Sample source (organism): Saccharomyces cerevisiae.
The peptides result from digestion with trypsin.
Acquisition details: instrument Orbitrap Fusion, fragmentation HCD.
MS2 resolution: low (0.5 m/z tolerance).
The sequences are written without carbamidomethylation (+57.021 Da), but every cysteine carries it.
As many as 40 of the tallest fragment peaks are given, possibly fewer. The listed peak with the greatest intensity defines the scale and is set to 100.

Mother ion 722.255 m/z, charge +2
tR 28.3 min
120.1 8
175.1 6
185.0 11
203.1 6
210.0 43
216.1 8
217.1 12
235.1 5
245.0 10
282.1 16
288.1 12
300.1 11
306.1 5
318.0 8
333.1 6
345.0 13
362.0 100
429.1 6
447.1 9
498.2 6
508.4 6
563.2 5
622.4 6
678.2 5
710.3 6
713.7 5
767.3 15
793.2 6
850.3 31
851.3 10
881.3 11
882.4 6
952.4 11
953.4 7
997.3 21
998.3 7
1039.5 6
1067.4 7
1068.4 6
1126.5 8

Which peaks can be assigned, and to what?
333.1 (y3) | 563.2 (y5) | 678.2 (y6) | 793.2 (y7) | 850.3 (y8) | 997.3 (y9) | 1126.5 (y10) | 203.1 (b2) | 318.0 (b3) | 447.1 (b4) | 881.3 (b8) | 185.0 (b2-H2O) | 300.1 (b3-H2O) | 429.1 (b4-H2O) | 175.1 (a2) | 120.1 (immonium F) | 851.3 (y8 iso1) | 882.4 (b8 iso1) | 998.3 (y9 iso1)

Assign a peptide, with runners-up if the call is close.
DSDEFGDDDDGEK [almost certain]

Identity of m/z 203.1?
m/z 203.1 is labelled b2, which refers to the first 2 residues (DS), charge 1+.

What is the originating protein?
Ribosomal RNA-processing protein 12 (RRP12, Q12754), residues 1185 to 1197.